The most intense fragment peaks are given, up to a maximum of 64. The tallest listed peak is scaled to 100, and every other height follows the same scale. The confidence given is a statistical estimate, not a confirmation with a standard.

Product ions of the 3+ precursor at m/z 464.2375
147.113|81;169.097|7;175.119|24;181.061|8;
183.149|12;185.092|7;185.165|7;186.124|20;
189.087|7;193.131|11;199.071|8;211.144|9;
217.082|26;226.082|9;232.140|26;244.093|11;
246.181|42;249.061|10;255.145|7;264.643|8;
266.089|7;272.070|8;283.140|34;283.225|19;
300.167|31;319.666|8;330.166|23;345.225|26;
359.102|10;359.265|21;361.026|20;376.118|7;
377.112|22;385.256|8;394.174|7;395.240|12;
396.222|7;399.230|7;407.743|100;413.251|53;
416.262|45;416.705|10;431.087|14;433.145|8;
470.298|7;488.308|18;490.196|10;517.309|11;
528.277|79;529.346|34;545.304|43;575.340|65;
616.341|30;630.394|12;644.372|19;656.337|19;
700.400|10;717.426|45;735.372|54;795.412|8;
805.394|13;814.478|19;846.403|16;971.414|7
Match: [Carbamidomethyl]-KNIDQC[Carbamidomethyl]SEIVK
Posterior probability: 0.50
Next best: K[Carbamidomethyl]NIDQC[Carbamidomethyl]SEIVK (confidence 0.40)
Protein: DNA repair protein RAD50 (RAD50, Q92878)
Species: Homo sapiens
Observed mass: 1389.691 Da
Fragment annotation under the best match:
147.113|81 "y1";169.097|7 "unassigned";175.119|24 "unassigned";181.061|8 "unassigned";
183.149|12 "unassigned";185.092|7 "unassigned";185.165|7 "unassigned";186.124|20 "b1";
189.087|7 "SE-CO internal";193.131|11 "unassigned";199.071|8 "SE-H2O internal";211.144|9 "unassigned";
217.082|26 "SE internal";226.082|9 "unassigned";232.140|26 "unassigned";244.093|11 "DQ internal";
246.181|42 "y2";249.061|10 "unassigned";255.145|7 "unassigned";264.643|8 "b4^2";
266.089|7 "unassigned";272.070|8 "unassigned";283.140|34 "b2-NH3";283.225|19 "unassigned";
300.167|31 "b2";319.666|8 "b5-H2O^2";330.166|23 "SEI internal";345.225|26 "unassigned";
359.102|10 "C[Carbamidomethyl]SE-H2O internal";359.265|21 "y3";361.026|20 "unassigned";376.118|7 "unassigned";
377.112|22 "C[Carbamidomethyl]SE internal";385.256|8 "a3";394.174|7 "unassigned";395.240|12 "b3-H2O";
396.222|7 "b3-NH3";399.230|7 "unassigned";407.743|100 "unassigned";413.251|53 "b3";
416.262|45 "unassigned";416.705|10 "unassigned";431.087|14 "unassigned";433.145|8 "unassigned";
470.298|7 "y4-H2O";488.308|18 "y4";490.196|10 "C[Carbamidomethyl]SEI internal";517.309|11 "unassigned";
528.277|79 "b4";529.346|34 "unassigned";545.304|43 "unassigned";575.340|65 "y5";
616.341|30 "unassigned";630.394|12 "unassigned";644.372|19 "unassigned";656.337|19 "b5";
700.400|10 "unassigned";717.426|45 "unassigned";735.372|54 "y6";795.412|8 "unassigned";
805.394|13 "unassigned";814.478|19 "unassigned";846.403|16 "y7-NH3";971.414|7 "unassigned"

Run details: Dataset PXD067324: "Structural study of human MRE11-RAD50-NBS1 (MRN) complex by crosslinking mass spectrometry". Sampled organism(s): Homo sapiens. The sample: material: purified recombinant MRN complex with ATM and DNA; strain: Expi293F (expression host); treatment: BS3 crosslinking with 80 bp dsDNA, ATP and ATM; extract: in-gel trypsin digest. Proteins were digested with trypsin. Instrument used: Orbitrap Exploris 480. Fragment m/z values are singly charged equivalents where a charge could be assigned, and as recorded otherwise.